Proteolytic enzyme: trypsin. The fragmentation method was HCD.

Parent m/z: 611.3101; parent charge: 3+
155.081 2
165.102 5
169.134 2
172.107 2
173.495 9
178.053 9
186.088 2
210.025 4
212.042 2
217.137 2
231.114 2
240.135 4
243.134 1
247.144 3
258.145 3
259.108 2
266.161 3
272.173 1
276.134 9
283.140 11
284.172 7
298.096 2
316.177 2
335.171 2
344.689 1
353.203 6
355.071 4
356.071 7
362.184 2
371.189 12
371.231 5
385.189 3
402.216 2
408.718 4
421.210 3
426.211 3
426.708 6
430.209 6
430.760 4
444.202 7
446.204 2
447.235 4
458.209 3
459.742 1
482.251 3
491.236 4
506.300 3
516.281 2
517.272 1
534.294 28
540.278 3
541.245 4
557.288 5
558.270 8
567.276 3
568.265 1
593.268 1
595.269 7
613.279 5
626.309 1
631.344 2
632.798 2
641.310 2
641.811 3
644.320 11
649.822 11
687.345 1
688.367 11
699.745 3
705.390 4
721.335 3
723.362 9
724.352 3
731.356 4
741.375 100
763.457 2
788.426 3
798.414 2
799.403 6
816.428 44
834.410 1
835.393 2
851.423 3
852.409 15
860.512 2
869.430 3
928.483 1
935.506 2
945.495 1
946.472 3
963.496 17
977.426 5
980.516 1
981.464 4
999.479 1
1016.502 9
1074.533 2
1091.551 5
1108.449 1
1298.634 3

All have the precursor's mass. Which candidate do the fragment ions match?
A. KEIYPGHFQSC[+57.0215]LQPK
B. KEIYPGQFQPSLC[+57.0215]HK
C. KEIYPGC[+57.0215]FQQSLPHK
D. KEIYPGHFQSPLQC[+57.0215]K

Choose B, KEIYPGQFQPSLC[+57.0215]HK. Matched b and y ions: 11 for A, 24 for B, 12 for C and 11 for D.

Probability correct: 99%
Fragment annotation: 741.375: y6+ | 816.428: b7+ | 534.294: b4+ | 963.496: b8+ | 852.409: y14++ | 371.189: y6++ | 649.822: y11++ | 283.140: internal PGQ | 688.367: b6+ | 644.320: y5+ | 723.362: y6-H2O+ | 276.134: internal QF | 1016.502: y8+ | 558.270: internal PGQFQ | 444.202: y3+ | 595.269: internal PSLC[+57.0215]H | 284.172: y2+ | 426.708: y7-NH3++ | 799.403: b7-NH3+ | 430.209: internal PGQF | 371.231: b3+ | 1091.551: b9+ | 557.288: y4+ | 240.135: b2-H2O+ | 731.356: y12++ | 408.718: b7++ | 851.423: y7-H2O+ | 869.430: y7+ | 426.211: y7-H2O++ | 258.145: b2+ | 482.251: b8++ | 506.300: a4+ | 266.161: y2-H2O+ | 1298.634: y11+ | 641.811: y11-NH3++ isotope | 946.472: b8-NH3+ | 724.352: y6-NH3+ | 458.209: internal PSLC[+57.0215] | 446.204: internal YPGQ | 362.184: y6-H2O++ | 316.177: b5++ | 516.281: b4-H2O+ | 631.344: b5+ | 641.310: y11-NH3++ | 935.506: a8+ | 155.081: internal PG | 186.088: internal GQ | 798.414: b7-H2O+ | 1074.533: b9-NH3+ | 298.096: internal C[+57.0215]H | 834.410: b14-H2O++ | 517.272: b4-NH3+ | 344.689: b6++ | 999.479: y8-NH3+ | 626.309: y5-H2O+ | 243.134: internal EI | 945.495: b8-H2O+